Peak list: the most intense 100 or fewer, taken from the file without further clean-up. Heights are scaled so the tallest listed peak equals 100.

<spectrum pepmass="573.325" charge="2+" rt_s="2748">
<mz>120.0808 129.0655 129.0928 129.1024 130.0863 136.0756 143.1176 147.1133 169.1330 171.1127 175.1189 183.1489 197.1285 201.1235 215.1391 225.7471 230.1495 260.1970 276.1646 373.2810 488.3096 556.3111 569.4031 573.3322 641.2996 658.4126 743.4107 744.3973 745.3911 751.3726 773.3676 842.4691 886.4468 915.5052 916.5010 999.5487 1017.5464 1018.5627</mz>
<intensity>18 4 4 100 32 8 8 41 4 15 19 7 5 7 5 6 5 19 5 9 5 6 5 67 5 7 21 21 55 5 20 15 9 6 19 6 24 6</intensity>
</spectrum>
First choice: KTEEAVDILK
Probability: 99%
Competing matches: none
Chemical formula: C50H88N12O18; Calculated monoisotopic mass: 1144.6340 Da; Share of listed intensity explained: 47%; Protein match: Phenylalanine ammonia-lyase (PAL2, A0A3Q7GQY4); Residues: 499-508; Observed mass: 1144.635 Da
Peak labels: 147.1133: y1, 260.1970: y2, 373.2810: y3, 488.3096: y4, 658.4126: y6, 916.5010: y8, 1017.5464: y9, 230.1495: b2, 773.3676: b7, 886.4468: b8, 999.5487: b9, 129.1024: y1-H2O, 130.0863: y1-NH3

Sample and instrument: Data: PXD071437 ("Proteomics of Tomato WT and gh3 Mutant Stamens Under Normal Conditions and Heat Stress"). The sample was prepared from Solanum lycopersicum. Sample conditions: strain: Micro-Tom; material: stamens from 10 mm floral buds. Digest: trypsin. For these measurements the instrument was Q Exactive.